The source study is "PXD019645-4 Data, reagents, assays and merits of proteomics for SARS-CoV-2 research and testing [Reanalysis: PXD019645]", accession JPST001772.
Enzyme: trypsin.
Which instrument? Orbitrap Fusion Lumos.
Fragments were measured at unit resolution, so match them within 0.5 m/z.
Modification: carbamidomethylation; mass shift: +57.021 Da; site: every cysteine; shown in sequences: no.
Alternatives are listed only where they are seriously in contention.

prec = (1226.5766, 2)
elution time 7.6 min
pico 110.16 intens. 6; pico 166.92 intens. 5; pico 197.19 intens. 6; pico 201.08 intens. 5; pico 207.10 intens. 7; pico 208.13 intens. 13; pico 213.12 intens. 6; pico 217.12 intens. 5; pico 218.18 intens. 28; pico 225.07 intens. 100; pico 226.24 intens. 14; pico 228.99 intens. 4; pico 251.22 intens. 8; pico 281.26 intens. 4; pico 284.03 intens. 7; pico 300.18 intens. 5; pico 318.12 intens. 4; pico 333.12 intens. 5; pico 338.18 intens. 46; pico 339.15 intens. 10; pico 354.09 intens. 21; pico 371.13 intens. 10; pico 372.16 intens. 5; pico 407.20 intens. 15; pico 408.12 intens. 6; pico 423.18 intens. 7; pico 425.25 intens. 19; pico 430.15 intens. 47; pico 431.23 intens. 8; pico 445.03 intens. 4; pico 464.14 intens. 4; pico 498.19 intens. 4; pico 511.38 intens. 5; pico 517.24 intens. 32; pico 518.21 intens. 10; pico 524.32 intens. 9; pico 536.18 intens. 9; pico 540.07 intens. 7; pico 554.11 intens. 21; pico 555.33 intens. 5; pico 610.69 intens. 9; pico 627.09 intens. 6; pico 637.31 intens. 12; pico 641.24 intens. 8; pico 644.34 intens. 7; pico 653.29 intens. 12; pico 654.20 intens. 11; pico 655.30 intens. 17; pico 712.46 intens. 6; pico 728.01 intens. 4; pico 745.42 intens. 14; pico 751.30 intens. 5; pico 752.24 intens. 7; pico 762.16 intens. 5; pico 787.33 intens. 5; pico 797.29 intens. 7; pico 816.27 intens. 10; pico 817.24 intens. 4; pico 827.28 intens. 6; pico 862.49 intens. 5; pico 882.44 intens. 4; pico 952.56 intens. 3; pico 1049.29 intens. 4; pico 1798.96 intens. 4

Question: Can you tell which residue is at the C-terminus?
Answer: Lysine (K).

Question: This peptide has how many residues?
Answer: The peptide has 23 residues.

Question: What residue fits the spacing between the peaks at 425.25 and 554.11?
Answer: The step is 128.86; glutamate (E) has residue mass 129.04 and matches it.

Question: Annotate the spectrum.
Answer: y2 +AK = 218.18; y3 +D = 333.12; y4 +P = 430.15; y5 +S = 517.24; y7 +EV = 745.42; y8 +A = 816.27; b2 +SH = 225.07; b3 +I = 338.18; b4 +S = 425.25; b5 +E = 554.11; b6 +T = 655.30; b7 +P = 752.24; y2-NH3 = 201.08; y14-H2O^2+ = 728.01; b2-H2O = 207.10; b4-H2O = 407.20; b5-H2O = 536.18; b6-H2O = 637.31; a2 = 197.19; a9 = 952.56; immonium H = 110.16; b4-H2O isotope = 408.12; y4 isotope = 431.23; y5 isotope = 518.21; y8 isotope = 817.24

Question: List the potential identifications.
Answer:
* SHISETPLDSESPQQAEVSPDAK 99%

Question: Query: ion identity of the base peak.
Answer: The peak at m/z 225.07 is b2: the first 2 residues (SH), charge 1+.

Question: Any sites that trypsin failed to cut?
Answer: Zero missed sites.

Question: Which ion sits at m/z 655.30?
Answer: Peak at m/z 655.30, assigned b6: the first 6 residues (SHISET), charge 1+.